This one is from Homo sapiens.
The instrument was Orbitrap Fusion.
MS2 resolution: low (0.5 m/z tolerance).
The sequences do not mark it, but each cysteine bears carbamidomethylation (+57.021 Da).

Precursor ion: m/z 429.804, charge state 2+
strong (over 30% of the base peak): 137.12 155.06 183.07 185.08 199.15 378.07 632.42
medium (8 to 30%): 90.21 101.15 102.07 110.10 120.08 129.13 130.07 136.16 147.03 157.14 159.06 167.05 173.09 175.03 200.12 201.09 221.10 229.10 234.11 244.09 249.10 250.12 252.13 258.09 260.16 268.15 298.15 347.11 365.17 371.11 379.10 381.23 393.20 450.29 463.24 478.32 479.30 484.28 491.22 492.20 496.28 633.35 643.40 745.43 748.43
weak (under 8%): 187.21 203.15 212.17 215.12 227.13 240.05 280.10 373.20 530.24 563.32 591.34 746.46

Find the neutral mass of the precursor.
857.593 Da, obtained as 2 × (m/z − 1.00728).

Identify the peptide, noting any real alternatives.
IIK(+8)DILK(+8) [0.99]

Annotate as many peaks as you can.
mz,ion
137.12,y1-H2O+
155.06,y1+
199.15,a2+
227.13,b2+
268.15,y2+
373.20,y6++
381.23,y3+
478.32,b4+
479.30,b4+ iso1
496.28,y4+
563.32,a5+
591.34,b5+
632.42,y5+
633.35,y5+ iso1
745.43,y6+
746.46,y6+ iso1

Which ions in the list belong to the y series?
y1, y2, y3, y4, y5 and y6.

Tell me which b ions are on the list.
b2, b4 and b5.

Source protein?
Pre-mRNA-processing factor 40 homolog A (PRPF40A, O75400), residues 678 to 684 (other genes whose proteins hold it: 3).